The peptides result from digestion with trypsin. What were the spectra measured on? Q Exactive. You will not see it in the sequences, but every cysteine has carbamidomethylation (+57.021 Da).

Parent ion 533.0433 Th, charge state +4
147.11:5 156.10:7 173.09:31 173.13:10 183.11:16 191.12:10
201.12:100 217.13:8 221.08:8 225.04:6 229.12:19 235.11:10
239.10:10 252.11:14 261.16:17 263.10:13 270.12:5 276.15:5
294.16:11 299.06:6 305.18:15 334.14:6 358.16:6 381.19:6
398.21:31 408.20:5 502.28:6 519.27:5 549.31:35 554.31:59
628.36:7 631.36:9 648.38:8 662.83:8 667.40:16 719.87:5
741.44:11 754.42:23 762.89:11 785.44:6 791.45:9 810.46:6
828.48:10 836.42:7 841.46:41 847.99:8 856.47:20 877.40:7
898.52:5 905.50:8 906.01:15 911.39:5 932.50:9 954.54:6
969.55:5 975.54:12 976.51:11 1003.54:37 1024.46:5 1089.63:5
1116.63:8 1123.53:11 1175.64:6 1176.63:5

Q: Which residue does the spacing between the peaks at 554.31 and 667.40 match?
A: The match is leucine or isoleucine (L/I): gap 113.09, residue mass 113.08.

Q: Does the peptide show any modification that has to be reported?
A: No, there is none to report.

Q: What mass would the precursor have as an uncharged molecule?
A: It is 2128.144 Da, since (m/z − 1.00728) × 4 gives that value.

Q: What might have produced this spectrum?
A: TAFDIVRPFGAISSIGVHNK (prob. 99%)

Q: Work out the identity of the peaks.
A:
147.11: y1
261.16: y2
398.21: y3
554.31: y5
667.40: y6
754.42: y7
841.46: y8
954.54: y9
791.45: y15^2
847.99: y16^2
905.50: y17^2
173.09: b2
1175.64: b11
381.19: y3-17
785.44: b7-18
294.16: int(GVH)
334.14: int(AFD)
408.20: int(GVHN)
906.01: y17^2 13C

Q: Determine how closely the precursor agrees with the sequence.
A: The calculated m/z comes out at 533.0430, for an error of +0.5 ppm.

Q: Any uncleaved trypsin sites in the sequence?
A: No.

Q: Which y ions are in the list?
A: y1, y2, y3, y5, y6, y7, y8, y9, y15, y16 and y17.

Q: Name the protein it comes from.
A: Enoyl reductase (ER) domain-containing protein (FUG_LOCUS541829, A0A4V6J830, Gibberella zeae), residues 262 to 281.